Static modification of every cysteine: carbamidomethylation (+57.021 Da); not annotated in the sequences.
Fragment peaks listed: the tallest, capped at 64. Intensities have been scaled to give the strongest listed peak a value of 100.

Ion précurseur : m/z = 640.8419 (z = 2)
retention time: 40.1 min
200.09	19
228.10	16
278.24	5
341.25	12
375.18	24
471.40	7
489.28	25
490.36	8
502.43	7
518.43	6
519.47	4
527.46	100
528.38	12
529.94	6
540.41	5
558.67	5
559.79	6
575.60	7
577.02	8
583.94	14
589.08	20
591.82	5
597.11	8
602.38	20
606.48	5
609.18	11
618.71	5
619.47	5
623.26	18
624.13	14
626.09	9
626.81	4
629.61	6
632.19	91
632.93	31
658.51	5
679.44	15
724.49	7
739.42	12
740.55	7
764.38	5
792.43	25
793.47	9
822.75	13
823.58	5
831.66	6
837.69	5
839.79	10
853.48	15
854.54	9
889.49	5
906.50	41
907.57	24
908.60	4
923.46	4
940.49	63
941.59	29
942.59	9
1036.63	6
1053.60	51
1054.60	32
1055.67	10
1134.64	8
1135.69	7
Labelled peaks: y2 +MK (278.24) | y3 +P (375.18) | y4 +N (489.28) | y5 +I (602.38) | y6 +H (739.42) | y7 +N (853.48) | y8 +S (940.49) | y9 +I (1053.60) | y9²⁺ (527.46) | y10²⁺ +I (583.94) | b2 +NI (228.10) | b3 +I (341.25) | b6 +SNH (679.44) | b7 +I (792.43) | b8 +N (906.50) | b10 +PM (1134.64) | y8-NH3 (923.46) | y9-NH3 (1036.63) | b8-NH3 (889.49) | a2 (200.09) | p-H2O²⁺ (632.19) | y4+i (490.36) | y6+i (740.55) | b7+i (793.47) | y7+i (854.54) | b8+i (907.57) | y8+i (941.59) | y9+i (1054.60) | b10+i (1135.69)
Top hit: NIISNHINPMK, probability 99%
Theoretical neutral mass: 1279.6707 Da
Matched intensity: 70%
Protein's organism: Staphylococcus aureus
Order taken from the database: none

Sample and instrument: Source organism: Staphylococcus aureus subsp. aureus str. Newman. Experimental condition: strain: Newman; material: cells; medium: chemically defined medium without methionine; treatment: methionine addition after methionine deprivation; dose: 10 mM methionine; time: 240 min after methionine addition; method: Orbitrap Elite, label-free. Digestion was done with trypsin. MS/MS fragmentation: CID. Fragments were measured at unit resolution, so match them within 0.5 m/z.